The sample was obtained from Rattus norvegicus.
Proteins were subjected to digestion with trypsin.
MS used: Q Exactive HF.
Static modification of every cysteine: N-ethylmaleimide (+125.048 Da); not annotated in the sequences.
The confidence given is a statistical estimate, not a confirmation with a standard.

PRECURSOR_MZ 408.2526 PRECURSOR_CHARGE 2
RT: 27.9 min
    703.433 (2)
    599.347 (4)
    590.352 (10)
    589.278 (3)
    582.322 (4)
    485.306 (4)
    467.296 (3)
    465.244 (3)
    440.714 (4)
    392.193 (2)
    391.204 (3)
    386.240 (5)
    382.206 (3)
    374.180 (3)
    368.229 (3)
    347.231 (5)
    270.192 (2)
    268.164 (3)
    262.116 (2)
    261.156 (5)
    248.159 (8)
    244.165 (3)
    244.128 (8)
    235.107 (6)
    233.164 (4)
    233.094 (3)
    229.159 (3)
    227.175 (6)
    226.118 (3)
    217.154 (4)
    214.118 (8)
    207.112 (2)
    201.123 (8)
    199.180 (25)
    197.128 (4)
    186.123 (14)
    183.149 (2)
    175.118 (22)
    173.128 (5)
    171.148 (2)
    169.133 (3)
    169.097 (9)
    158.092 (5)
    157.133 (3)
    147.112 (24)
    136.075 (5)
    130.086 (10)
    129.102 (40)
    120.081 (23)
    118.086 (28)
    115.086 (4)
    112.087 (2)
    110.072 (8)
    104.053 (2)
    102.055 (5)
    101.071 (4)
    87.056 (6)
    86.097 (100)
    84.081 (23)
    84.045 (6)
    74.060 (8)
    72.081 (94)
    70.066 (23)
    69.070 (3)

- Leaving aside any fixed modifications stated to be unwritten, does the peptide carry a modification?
  None.

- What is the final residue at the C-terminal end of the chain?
  V = valine.

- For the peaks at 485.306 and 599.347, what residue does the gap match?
  The interval measures 114.041 and matches asparagine (N), residue mass 114.043.

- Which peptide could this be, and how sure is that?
  GKTVVNVV [0.98]

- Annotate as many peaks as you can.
  118.086 [y1], 217.154 [y2], 186.123 [b2], 386.240 [b4], 485.306 [b5], 599.347 [b6], 169.097 [b2-17], 368.229 [b4-18], 467.296 [b5-18], 582.322 [b6-17], 72.081 [immonium V], 74.060 [immonium T], 84.081 [immonium K-17], 87.056 [immonium N]